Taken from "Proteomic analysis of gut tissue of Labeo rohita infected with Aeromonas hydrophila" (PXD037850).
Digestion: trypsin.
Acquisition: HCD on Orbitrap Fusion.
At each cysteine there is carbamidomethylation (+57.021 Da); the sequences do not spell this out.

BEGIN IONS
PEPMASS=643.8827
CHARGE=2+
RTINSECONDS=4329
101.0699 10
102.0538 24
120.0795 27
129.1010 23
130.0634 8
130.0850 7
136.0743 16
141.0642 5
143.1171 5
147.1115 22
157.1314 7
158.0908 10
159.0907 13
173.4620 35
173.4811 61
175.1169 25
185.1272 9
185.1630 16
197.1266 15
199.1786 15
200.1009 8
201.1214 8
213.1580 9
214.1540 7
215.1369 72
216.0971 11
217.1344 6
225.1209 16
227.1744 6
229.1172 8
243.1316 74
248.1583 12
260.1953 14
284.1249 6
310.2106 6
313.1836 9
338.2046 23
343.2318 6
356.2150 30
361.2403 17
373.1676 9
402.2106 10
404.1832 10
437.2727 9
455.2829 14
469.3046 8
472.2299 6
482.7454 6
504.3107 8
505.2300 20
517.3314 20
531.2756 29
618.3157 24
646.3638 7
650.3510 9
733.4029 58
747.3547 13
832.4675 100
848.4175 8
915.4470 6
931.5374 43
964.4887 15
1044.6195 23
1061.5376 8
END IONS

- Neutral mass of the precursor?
  1285.751 Da, obtained as 2 × (m/z − 1.00728).

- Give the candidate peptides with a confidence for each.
  ELLVVSEGVLTK
Match confidence: very high

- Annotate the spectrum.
  832.47 y8, 243.13 b2, 215.14 a2, 733.40 y7, 931.54 y9, 356.22 b3, 102.05 a1, 129.10 y1-H2O, 1044.62 y10, 338.20 b3-H2O, 147.11 y1, 517.33 y5, 361.24 y3, 225.12 b2-H2O, 185.16 internal-LV-CO, 199.18 internal-LL-CO, 455.28 b4, 248.16 y2, 213.16 internal-LV, 437.27 b4-H2O, 373.17 internal-VSEG, 130.09 y1-NH3, 227.17 internal-LL, 343.23 y3-H2O

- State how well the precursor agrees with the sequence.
  Calc. m/z 643.8819, error +1.2 ppm.

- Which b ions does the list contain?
  b2, b3 and b4.

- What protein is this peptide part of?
  Complement C3-like protein (ROHU_028925, A0A498LZ56), residues 1730 to 1741; number of other genes with the same peptide: 5.

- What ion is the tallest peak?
  The ion at m/z 832.4675 is y8, corresponding to the last 8 residues (VSEGVLTK), charge 1+.